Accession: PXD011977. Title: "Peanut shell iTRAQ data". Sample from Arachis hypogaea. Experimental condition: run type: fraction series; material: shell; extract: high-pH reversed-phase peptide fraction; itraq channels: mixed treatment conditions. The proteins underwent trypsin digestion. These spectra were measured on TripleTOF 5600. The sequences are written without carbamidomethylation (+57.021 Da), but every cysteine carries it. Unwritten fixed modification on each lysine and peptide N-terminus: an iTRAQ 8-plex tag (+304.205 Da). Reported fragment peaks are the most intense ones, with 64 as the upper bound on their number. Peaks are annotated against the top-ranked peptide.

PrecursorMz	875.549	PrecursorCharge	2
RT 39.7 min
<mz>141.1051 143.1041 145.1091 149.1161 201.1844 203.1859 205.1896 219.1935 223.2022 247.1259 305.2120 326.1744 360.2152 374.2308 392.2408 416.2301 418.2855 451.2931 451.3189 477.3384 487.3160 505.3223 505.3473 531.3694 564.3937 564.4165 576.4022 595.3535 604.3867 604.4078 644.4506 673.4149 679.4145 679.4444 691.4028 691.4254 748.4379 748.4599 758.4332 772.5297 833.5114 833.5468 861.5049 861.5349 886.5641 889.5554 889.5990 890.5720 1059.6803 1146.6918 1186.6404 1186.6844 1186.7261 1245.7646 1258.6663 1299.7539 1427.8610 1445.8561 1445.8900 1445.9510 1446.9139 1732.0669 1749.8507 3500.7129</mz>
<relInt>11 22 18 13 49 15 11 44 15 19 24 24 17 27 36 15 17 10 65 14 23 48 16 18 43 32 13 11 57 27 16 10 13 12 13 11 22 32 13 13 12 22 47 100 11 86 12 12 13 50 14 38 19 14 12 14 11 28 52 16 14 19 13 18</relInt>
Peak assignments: 451.32 = y1 +K | 564.39 = y2 +L | 679.41 = y3 +D | 889.56 = y5 +PI | 1059.68 = y7 +GL | 1146.69 = y8 +S | 1245.76 = y9 +V | 392.24 = b1 +S | 505.32 = b2 +L | 604.39 = b3 +V | 691.43 = b4 +S | 748.46 = b5 +G | 861.53 = b6 +L | 1186.68 = b9 +PID | 1299.75 = b10 +L | 487.32 = b2-H2O | 673.41 = b4-H2O | 477.34 = a2 | 576.40 = a3 | 305.21 = whole tag
Best candidate: SLVSGLPIDLK
Probability correct: 99%
Alternatives: -
Modifications: only the fixed ones; Share of listed intensity explained: 45%; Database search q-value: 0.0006; Order not fixed by the main ion series: P7-I8